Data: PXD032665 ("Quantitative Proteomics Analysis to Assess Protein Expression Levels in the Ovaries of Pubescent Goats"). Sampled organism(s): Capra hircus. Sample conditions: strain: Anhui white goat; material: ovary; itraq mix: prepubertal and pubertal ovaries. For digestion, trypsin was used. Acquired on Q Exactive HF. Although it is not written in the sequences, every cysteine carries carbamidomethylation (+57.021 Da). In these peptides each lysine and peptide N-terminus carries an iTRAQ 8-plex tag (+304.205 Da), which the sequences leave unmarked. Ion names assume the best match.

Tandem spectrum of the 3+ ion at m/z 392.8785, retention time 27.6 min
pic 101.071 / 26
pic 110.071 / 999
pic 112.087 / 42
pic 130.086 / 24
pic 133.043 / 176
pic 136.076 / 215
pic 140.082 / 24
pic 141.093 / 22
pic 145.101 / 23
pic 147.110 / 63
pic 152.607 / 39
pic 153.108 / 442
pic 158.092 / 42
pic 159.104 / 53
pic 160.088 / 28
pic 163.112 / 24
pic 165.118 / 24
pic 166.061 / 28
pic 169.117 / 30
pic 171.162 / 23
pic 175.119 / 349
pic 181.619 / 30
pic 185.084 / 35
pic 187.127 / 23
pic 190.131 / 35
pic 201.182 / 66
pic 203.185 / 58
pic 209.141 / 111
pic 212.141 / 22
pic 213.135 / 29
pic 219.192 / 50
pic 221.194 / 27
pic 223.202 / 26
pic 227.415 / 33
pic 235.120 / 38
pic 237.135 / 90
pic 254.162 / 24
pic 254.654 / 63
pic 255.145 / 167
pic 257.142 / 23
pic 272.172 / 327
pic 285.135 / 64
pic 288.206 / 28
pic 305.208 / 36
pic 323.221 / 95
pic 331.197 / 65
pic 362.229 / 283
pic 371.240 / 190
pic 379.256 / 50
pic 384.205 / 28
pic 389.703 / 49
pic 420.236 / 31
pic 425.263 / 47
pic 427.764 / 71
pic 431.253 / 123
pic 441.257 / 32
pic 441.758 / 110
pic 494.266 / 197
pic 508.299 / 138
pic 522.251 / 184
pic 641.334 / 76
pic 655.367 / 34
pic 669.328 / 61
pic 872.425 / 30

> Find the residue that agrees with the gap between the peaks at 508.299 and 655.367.
Measured gap 147.068 versus residue mass 147.068: a match to phenylalanine (F).

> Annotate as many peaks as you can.
175.119 -> y1 | 272.172 -> y2 | 371.240 -> y3 | 508.299 -> y4 | 254.654 -> y4^2 | 655.367 -> y5 | 669.328 -> b3 | 158.092 -> y1-NH3 | 254.162 -> y2-H2O | 255.145 -> y2-NH3 | 494.266 -> a2 | 641.334 -> a3 | 209.141 -> HV-CO internal | 237.135 -> HV internal | 285.135 -> FH internal | 384.205 -> FHV internal | 110.071 -> immonium H | 112.087 -> immonium R-NH3 | 133.043 -> immonium C(cam)

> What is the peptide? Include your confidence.
1) GCFHVPR | 0.99

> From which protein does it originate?
N-acylglucosamine 2-epimerase (RENBP, A0A452DKI4), residues 389 to 395.

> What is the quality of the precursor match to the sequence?
Theoretical m/z = 392.8798, thus error = -3.4 ppm.